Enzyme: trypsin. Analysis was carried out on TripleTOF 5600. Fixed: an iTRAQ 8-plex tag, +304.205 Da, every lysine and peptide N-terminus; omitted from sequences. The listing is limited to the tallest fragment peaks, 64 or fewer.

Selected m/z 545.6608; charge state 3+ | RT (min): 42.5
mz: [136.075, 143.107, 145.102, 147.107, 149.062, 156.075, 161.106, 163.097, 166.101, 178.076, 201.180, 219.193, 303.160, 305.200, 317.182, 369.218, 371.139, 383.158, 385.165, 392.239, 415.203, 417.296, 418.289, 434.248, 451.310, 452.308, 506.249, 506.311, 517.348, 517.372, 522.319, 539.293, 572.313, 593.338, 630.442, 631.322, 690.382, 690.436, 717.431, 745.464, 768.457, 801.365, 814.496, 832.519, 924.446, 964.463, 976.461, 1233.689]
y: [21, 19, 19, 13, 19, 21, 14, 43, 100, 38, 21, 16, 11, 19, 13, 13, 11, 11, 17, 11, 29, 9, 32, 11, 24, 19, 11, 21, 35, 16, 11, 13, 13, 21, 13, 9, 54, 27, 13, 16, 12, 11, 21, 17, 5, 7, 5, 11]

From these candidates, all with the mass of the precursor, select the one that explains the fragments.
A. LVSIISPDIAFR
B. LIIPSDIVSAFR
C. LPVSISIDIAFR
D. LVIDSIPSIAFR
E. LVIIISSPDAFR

LVIDSIPSIAFR, labeled D.

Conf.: secure, 99%
Peaks accounted for: 418.289 [b1], 506.311 [y4], 517.372 [b2], 593.338 [y5], 630.442 [b3], 690.382 [y6], 745.464 [b4], 814.496 [b5-H2O], 832.519 [b5]